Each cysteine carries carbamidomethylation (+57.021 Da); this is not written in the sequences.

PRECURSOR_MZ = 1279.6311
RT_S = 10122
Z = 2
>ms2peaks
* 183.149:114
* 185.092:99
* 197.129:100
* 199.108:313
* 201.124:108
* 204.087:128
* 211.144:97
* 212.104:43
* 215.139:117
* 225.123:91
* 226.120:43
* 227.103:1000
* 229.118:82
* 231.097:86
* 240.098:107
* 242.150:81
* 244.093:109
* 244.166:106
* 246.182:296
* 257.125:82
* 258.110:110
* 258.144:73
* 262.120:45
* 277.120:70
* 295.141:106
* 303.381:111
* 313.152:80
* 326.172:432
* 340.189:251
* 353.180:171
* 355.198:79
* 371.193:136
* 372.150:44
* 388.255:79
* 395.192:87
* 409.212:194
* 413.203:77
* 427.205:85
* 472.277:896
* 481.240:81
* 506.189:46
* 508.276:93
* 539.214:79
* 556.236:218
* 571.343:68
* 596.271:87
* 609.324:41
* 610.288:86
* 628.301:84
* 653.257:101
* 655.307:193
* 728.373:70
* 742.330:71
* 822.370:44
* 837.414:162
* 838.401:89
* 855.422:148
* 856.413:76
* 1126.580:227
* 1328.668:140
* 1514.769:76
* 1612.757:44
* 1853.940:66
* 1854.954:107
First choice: ASDSPIDLFSGDFFGDLSEAVIQK
Match confidence: 0.60
Other contenders: EPRCLKPDGHREAECLSFEVK isolated at M+1 (0.10)
Identified fragments for the leading candidate: 258.14 y2-NH3+, 388.26 y3+, 1612.76 y15+, 1854.95 y17-H2O+
Another precursor seems to contribute: ELQQENIINFFEDNFVPEISVTTPSQNEVPEVK, charge 3, m/z 1278.61; its peaks: 246.18 y2+, 371.19 b3+, 472.28 y4+, 571.34 y5+, 855.42 b7+, 1126.58 y10+, 1328.67 y12+, 1514.77 y14+, 1853.94 y17+

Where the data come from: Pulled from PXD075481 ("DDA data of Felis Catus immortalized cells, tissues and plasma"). Taxon: Felis catus. Resource study building a PeptideAtlas of the domestic cat proteome from immortalized feline cell lines, several tissues and serum using DDA proteomics. Tissues come from a single healthy cat, acquired as technical replicate runs; the aim is identification coverage, not comparison between groups. The sample: material: brain tissue; health: healthy. Enzyme: trypsin. Note that the data were acquired on Q Exactive HF with HCD fragmentation.